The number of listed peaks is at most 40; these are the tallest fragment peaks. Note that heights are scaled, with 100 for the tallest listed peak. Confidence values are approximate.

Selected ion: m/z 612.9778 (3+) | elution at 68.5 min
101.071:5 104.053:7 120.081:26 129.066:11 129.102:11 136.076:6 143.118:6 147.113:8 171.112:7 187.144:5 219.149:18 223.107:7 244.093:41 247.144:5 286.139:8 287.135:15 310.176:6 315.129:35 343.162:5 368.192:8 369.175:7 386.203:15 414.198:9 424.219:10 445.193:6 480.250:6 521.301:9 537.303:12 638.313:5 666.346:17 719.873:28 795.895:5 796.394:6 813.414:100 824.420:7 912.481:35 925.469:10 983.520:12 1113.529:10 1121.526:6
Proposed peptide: FVDGIALDDSETADKLK - tentative, 60%; alternatively something else - tentative, 40%
Observed mass: 1835.912 Da
Peak labels: [(147.11, "y1"), (1121.53, "y10"), (795.90, "y15^2"), (247.14, "b2"), (129.10, "y1-18"), (813.41, "b8-18"), (219.15, "a2"), (286.14, "internal DGI"), (120.08, "imm. F"), (796.39, "y15^2 13C")]
Further peaks fit a co-eluting peptide: IGMTSVFSAEGK, charge 2, m/z 613.81; its peaks: b2 171.11, y6 638.31, y8 824.42, y9 925.47, y11 1113.53

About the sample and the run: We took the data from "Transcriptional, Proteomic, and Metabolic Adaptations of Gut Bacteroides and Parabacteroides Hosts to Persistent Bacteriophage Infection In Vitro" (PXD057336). Cleaved with trypsin. Instrument: Orbitrap Exploris 480; fragmentation: HCD.